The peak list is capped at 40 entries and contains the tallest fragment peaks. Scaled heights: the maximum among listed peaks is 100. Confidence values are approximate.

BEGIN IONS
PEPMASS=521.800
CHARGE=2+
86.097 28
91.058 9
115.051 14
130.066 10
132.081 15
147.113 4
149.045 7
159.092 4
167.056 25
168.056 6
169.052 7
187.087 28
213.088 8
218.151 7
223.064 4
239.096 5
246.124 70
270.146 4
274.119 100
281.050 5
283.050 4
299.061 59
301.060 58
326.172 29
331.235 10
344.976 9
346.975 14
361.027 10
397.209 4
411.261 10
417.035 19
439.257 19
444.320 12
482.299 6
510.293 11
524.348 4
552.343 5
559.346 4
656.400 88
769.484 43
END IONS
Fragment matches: 147.113 y1 | 218.151 y2 | 331.235 y3 | 444.320 y4 | 559.346 y5 | 656.400 y6 | 769.484 y7 | 274.119 b2 | 246.124 a2 | 213.088 PD internal | 326.172 LPD internal | 439.257 LPDL internal | 510.293 PDLLA internal | 86.097 immonium L/I | 159.092 immonium W
Best candidate: SWLPDLLAK [near certain]
Molecular formula: C50H79N11O13
Calculated mass: 1041.5859 Da
Backbone bonds with an ion: 7 of 8
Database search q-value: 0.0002
From protein: Metal-dependent carboxypeptidase (HWQ14_17425, A0A7H8UHX9)
Species: Enterobacter cloacae
Observed mass: 1041.585 Da

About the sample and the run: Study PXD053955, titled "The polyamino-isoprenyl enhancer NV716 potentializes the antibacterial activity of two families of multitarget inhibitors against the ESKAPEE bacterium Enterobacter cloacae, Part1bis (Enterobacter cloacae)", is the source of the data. Sample organism: Enterobacter cloacae. Recorded for this sample: strain: ATCC 23355; material: cell lysate; extract: streptavidin enrichment of click-labelled proteins. The peptides result from digestion with trypsin. Measurements were performed with Q Exactive Plus as the instrument. Fragment m/z values are singly charged equivalents where a charge could be assigned, and as recorded otherwise.